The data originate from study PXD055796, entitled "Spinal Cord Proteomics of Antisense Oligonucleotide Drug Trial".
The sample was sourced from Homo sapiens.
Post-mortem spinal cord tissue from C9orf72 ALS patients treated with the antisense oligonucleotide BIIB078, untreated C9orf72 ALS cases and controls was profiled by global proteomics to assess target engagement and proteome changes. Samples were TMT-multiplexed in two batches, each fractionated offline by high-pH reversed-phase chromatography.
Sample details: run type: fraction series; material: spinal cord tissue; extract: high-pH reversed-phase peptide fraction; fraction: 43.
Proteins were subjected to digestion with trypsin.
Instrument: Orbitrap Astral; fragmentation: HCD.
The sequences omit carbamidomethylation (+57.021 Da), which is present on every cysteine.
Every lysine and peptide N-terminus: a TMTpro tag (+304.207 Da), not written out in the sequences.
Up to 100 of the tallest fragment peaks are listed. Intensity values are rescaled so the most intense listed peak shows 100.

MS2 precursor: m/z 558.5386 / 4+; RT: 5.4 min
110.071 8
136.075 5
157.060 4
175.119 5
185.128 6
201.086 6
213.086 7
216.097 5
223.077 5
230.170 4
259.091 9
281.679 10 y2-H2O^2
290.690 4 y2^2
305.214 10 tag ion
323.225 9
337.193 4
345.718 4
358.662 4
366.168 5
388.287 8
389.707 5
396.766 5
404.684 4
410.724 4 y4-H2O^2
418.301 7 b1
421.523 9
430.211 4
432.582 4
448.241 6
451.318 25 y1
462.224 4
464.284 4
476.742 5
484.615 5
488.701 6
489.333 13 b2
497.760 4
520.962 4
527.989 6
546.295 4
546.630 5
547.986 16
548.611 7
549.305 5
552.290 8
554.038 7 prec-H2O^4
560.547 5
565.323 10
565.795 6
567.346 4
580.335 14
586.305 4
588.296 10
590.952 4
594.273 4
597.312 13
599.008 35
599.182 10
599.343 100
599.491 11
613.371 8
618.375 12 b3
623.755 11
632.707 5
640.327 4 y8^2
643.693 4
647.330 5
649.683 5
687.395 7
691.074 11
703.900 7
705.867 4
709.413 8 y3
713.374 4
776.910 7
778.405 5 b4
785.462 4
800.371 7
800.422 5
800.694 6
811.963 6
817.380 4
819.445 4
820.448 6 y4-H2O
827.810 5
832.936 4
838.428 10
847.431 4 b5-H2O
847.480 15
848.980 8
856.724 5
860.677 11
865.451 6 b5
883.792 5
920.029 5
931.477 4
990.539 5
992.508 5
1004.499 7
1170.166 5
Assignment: IAECSSQLAEEEEK [highly likely, 90%]
Modifications: only the fixed ones
Chemical formula: C81[13C]14H157N19[15N]4O35S
Monoisotopic mass: 2230.1284 Da
Error: -1.4 ppm
Explained intensity: 16%
Cleavages seen: 9 of 13
Source protein: Myosin-10 (MYH10, P35580)
Taxon: Homo sapiens